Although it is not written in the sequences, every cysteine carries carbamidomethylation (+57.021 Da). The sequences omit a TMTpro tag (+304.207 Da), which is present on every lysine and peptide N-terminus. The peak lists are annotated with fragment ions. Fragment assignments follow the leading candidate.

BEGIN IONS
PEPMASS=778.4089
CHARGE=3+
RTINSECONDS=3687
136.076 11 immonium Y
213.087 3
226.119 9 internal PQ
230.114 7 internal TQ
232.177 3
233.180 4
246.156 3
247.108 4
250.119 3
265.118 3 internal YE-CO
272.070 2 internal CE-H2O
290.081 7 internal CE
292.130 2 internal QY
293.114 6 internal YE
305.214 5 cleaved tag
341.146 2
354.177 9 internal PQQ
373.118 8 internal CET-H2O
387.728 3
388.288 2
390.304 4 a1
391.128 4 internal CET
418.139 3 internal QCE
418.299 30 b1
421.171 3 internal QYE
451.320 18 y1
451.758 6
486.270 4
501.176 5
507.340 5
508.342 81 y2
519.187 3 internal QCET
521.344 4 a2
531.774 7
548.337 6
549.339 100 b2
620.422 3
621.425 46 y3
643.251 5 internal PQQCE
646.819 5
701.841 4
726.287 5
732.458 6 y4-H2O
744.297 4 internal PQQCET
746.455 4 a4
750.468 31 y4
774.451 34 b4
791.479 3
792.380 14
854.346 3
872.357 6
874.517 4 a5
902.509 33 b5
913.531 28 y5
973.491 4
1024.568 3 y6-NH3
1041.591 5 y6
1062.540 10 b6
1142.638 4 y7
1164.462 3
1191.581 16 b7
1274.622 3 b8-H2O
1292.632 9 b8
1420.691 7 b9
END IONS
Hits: {"LMPQQCETQYELGK": 0.99}
Modifications: only the fixed ones
Chemical formula: C89[13C]14H167N21[15N]4O31S2
Theoretical neutral mass: 2332.2052 Da
Mass error: -0.2 ppm
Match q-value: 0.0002
From protein: Spatacsin (Spg11, Q3UHA3)
Organism: Mus musculus

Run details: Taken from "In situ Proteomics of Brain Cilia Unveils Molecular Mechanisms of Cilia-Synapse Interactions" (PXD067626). The specimen is from Mus musculus. Recorded for this sample: extract: streptavidin-enriched biotinylated proteins; fraction: fraction 6. The peptides come from proteins digested with trypsin. Dissociation method: HCD.